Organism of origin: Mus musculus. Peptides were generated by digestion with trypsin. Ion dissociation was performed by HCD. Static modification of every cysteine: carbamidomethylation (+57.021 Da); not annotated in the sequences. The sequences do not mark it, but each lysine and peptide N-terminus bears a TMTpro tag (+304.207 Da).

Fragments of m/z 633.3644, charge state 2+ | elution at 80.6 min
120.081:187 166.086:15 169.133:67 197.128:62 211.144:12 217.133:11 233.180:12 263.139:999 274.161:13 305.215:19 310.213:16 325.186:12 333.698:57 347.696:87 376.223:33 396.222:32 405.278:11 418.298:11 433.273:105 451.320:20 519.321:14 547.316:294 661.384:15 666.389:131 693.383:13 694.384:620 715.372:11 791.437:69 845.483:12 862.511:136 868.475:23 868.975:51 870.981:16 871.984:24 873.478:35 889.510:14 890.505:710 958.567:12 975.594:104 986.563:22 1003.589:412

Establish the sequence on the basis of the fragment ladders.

From precursor m/z 633.3644 and charge 2+, the neutral mass comes to 1264.714 Da.

Start at 19.018 (water plus a proton) and follow the y series from the C-terminus:
y1 166.086: +147.068 = F
y2 263.139: +97.053 = P
y3 376.223: +113.084 = L/I
MH+ exceeds the last y ion by 889.50, corresponding to unidentified residues

b fragments, read from the N-terminus, starting with one proton (1.007):
b1 433.273: +432.266 = Q with the terminal +304.21
b2 547.316: +114.043 = N
b3 694.384: +147.068 = F
b4 791.437: +97.053 = P
b5 890.505: +99.068 = V
b6 1003.589: +113.084 = L/I
What is left from the last b ion to MH+ less water: 244.12 = possibly F + P, or L/I + M (order not shown)

The spectrum is assigned to QNFPVIPF, calculated mass 1264.714 Da. The ladders do not distinguish L from I.

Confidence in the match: 99%
What each peak is:
m/z 166.086: y1
m/z 263.139: y2
m/z 376.223: y3
m/z 433.273: b1
m/z 547.316: b2
m/z 694.384: b3
m/z 791.437: b4
m/z 890.505: b5
m/z 1003.589: b6
m/z 873.478: b5-17
m/z 986.563: b6-17
m/z 405.278: a1
m/z 519.321: a2
m/z 666.389: a3
m/z 862.511: a5
m/z 975.594: a6
m/z 169.133: int(PV-28)
m/z 197.128: int(PV)
m/z 211.144: int(IP)
m/z 310.213: int(PVI)
m/z 120.081: Imm-F
m/z 305.215: cleaved tag